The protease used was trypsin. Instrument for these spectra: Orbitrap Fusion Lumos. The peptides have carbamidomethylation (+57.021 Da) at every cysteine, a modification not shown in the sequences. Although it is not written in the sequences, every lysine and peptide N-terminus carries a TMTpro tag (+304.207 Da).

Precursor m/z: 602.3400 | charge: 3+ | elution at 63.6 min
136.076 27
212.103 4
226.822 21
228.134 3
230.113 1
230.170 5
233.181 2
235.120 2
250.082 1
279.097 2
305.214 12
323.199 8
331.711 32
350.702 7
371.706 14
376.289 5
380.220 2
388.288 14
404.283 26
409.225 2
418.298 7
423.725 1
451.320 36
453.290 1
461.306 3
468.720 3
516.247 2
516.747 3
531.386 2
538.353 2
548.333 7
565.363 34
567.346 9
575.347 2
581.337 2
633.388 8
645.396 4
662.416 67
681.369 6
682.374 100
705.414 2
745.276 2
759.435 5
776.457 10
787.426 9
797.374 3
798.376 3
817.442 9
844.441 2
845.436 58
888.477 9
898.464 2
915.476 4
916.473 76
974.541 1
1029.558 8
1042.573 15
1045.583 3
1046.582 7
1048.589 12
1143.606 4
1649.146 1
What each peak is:
451.320 → y1
565.363 → y2
662.416 → y3
331.711 → y3²⁺
776.457 → y4
404.283 → b1
567.346 → b2
682.374 → b3
845.436 → b4
916.473 → b5
1029.558 → b6
1143.606 → b7
548.333 → y2-NH3
323.199 → y3-NH3²⁺
759.435 → y4-NH3
380.220 → y4-NH3²⁺
898.464 → b5-H2O
376.289 → a1
817.442 → a4
888.477 → a5
212.103 → internal NP
228.134 → internal IN
279.097 → internal YD
136.076 → Y immonium
305.214 → cleaved tag
Peptide matches:
1. VYDYAINPNK (0.99)
Mods: only the fixed ones; Monoisotopic mass: 1804.0016 Da; Precursor error: -1.9 ppm; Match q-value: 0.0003; Residues whose order the peaks leave open: none